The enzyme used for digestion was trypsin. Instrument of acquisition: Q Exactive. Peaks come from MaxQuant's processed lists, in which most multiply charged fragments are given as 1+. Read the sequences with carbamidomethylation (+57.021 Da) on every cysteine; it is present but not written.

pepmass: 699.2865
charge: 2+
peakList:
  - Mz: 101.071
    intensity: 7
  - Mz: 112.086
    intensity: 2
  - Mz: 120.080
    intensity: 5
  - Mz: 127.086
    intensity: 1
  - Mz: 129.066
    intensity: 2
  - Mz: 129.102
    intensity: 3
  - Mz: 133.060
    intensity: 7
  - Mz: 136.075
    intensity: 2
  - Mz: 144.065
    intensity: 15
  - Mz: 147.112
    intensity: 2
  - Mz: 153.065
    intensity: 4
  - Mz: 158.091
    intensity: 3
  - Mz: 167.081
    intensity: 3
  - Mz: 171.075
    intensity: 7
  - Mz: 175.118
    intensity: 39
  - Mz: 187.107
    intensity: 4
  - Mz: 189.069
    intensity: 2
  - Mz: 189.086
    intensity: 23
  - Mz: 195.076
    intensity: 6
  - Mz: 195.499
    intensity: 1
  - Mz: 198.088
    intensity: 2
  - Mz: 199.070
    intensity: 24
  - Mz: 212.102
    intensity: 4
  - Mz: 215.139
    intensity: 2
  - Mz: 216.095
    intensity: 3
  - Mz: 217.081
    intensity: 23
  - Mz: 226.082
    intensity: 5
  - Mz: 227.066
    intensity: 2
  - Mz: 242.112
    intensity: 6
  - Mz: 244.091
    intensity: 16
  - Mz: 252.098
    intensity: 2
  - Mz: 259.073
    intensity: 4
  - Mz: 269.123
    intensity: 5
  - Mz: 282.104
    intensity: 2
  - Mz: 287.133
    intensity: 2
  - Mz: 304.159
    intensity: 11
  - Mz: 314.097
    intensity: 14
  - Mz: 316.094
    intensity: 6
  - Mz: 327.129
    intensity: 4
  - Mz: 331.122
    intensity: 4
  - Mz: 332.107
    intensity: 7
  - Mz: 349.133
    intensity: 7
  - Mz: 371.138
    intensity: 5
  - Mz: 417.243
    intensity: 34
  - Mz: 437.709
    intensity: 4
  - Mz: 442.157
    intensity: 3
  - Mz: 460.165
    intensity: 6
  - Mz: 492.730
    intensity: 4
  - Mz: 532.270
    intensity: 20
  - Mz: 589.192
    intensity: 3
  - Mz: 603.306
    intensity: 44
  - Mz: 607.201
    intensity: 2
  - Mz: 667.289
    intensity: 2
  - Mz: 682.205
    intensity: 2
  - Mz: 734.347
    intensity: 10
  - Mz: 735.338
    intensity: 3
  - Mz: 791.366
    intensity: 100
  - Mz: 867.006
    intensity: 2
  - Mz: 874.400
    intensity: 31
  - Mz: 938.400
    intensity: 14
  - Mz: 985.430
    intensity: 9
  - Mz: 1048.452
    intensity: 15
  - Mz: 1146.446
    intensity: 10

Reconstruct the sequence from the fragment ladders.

Charge 2+ and m/z 699.2865 put the neutral mass of the precursor at 1396.558 Da.

y series, C-terminal end first, starting from the mass of water plus a proton (19.018):
y1 175.118: +156.100 = R
y2 304.159: +129.041 = E
y3 417.243: +113.084 = L/I
y4 532.270: +115.027 = D
y5 603.306: +71.036 = A
y6 734.347: +131.041 = M
y7 791.366: +57.019 = G
y8 938.400: +147.034 = M(+15.99)
From the last y ion to the intact peptide (MH+): 459.17 = a gap, not read here

The b series is read from the N-terminus and starts from a proton (1.007):
b2 217.081: +216.074 = a gap that may be D + T, or E + S (this step gives no order)
b3 332.107: +115.026 = D
b4 460.165: +128.058 = Q
b5 607.201: +147.036 = M(+15.99)

These steps get as far as <gap 216.074>DQM[Oxidation]GMADLER, leaving the gaps open. L is written for L/I.

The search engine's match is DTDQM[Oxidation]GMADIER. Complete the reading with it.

216.074 = DT (calculated 216.075)
The peptide's calculated mass is 1396.560 Da.

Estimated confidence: 0.99
Fragment ions: 101.071: Imm-Q, 112.086: Imm-R-NH3, 158.091: y1-NH3, 175.118: y1, 189.069: internal-GM, 189.086: a2, 199.070: b2-H2O, 216.095: internal-DQ-CO, 217.081: b2, 244.091: internal-DQ, 287.133: y2-NH3, 304.159: y2, 314.097: b3-H2O, 332.107: b3, 417.243: y3, 442.157: b4-H2O, 460.165: b4, 532.270: y4, 589.192: b5-H2O, 603.306: y5, 607.201: b5, 667.289: prec-CH4SO++, 734.347: y6, 791.366: y7, 874.400: y8-CH4SO, 938.400: y8, 1048.452: y9-H2O